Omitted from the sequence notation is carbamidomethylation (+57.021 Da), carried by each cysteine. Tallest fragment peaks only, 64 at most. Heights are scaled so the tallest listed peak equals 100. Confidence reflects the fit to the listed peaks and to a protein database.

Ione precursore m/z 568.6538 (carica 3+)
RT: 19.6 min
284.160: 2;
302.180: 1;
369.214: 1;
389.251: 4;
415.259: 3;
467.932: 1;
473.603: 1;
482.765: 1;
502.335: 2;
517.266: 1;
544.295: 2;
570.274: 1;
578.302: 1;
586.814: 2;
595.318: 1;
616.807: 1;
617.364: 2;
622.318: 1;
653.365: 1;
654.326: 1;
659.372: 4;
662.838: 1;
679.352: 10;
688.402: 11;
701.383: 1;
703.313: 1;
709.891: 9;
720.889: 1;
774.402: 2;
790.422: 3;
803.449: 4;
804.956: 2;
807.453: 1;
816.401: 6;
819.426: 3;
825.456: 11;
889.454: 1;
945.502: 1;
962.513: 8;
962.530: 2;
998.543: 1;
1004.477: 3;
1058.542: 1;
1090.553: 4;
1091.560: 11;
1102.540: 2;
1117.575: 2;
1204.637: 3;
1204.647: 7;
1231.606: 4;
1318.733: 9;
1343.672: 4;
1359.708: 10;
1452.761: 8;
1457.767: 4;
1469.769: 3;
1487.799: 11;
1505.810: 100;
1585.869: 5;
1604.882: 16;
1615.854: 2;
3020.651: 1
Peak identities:
y3 +NKK 389.251
y4 +I 502.335
y5 +D 617.364
y6 +A 688.402
y7 +H 825.456
y8 +H 962.513
y9 +E 1091.560
y10 +I 1204.647
y11++ +L 659.372
y12++ +T 709.891
y13 +S 1505.810
y14 +V 1604.882
b10++ 544.295
y7-H2O 807.453
y8-NH3 945.502
y12-NH3++ 701.383
y13-H2O 1487.799
b4-H2O 369.214
b9-H2O 998.543
internal STLI 415.259
Interpretation: VVSTLIEHHADINKK
Reliability: 0.99
Modifications: none
Calculated monoisotopic mass: 1702.9366 Da
Precursor mass error: +1.7 ppm
Cleavages seen: 12 of 14
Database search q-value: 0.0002
Residues the ladder does not order: N13-K15

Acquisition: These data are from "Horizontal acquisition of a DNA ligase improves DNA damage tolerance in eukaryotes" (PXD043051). Taxon: Adineta vaga. Sample details: material: whole animal soluble protein extract. The proteins had been digested by trypsin. Which instrument? timsTOF Pro.